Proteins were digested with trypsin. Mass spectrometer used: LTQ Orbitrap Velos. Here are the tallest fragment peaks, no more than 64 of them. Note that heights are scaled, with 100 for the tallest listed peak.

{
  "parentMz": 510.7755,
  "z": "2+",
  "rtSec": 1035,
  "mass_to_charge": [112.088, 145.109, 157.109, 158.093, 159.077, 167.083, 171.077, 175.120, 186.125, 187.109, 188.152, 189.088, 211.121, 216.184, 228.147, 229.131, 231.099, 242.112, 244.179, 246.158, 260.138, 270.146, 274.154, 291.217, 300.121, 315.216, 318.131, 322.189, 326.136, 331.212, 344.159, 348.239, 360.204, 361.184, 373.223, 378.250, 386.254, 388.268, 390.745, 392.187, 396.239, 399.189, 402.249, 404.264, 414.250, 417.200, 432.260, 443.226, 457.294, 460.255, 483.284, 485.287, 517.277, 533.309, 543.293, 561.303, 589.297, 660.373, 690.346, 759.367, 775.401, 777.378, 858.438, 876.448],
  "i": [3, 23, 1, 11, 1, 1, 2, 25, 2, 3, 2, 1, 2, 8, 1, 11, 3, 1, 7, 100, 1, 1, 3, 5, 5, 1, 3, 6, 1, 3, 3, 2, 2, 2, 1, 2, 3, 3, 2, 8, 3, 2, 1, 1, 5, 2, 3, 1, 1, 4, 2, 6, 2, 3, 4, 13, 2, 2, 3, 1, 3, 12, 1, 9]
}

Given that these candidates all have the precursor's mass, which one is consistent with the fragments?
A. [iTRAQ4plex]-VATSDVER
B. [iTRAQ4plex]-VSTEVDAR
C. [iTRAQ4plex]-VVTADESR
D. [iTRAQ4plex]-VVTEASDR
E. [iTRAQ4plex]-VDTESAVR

B fits best. The number of matched b and y ions is 4 for A, 13 for B, 3 for C, 3 for D and 7 for E.

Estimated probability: 0.99
Peak annotations:
imm R-17: 112.088
cleaved tag: 145.109
y1-18: 157.109
y1-17: 158.093
internal-ST-18: 171.077
y1: 175.120
internal-ST: 189.088
a1: 216.184
y2-18: 228.147
y2-17: 229.131
internal-TE: 231.099
b1: 244.179
y2: 246.158
internal-STE-18: 300.121
internal-STE: 318.131
b2: 331.212
y3-17: 344.159
y3: 361.184
a3: 404.264
b3-18: 414.250
internal-STEV: 417.200
b3: 432.260
y4-17: 443.226
y4: 460.255
a4: 533.309
b4-18: 543.293
b4: 561.303
y5: 589.297
b5: 660.373
y6: 690.346
y7-18: 759.367
b6: 775.401
y7: 777.378